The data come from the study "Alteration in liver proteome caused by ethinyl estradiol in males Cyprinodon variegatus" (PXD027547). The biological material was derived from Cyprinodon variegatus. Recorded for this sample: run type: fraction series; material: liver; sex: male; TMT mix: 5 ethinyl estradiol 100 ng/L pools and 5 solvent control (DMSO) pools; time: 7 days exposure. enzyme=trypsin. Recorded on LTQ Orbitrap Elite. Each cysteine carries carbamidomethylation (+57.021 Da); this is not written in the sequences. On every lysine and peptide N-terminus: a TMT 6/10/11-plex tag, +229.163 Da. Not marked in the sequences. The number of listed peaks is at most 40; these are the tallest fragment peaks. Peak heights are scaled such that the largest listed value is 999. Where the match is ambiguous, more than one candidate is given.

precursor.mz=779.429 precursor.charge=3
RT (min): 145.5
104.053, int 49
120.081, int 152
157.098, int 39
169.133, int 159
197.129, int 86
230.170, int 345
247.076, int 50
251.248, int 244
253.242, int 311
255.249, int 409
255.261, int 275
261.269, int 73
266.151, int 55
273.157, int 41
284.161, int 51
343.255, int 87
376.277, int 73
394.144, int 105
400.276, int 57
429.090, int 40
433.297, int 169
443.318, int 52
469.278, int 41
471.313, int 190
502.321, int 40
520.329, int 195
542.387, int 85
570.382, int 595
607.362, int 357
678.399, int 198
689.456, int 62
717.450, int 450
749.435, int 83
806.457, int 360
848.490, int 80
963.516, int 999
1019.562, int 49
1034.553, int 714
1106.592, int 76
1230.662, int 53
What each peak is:
b7 963.52
b8 1034.55
b4 570.38
b5 717.45
y7 806.46
y4 607.36
intact tag 230.17
y5 678.40
y3 520.33
b3 471.31
y2 433.30
internal PV-CO 169.13
F immonium 120.08
internal FMD 394.14
b1 343.26
internal PV 197.13
a4 542.39
y6 749.44
b6 848.49
y11 1106.59
y1 376.28
a5 689.46
b2 400.28
internal PVS-H2O 266.15
a3 443.32
internal PVS 284.16
internal MD 247.08
M immonium 104.05
y10 1019.56
y3-H2O 502.32
internal GV 157.10
Best candidate: LGAVFMDAPVSGGVGAASSGK
Confidence: 99%
Calculated monoisotopic mass: 2335.2612 Da; Intensity explained: 80%; Bonds covered: 17 of 20; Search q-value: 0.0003; Protein match: 3-hydroxyisobutyrate dehydrogenase (A0A3Q2E582)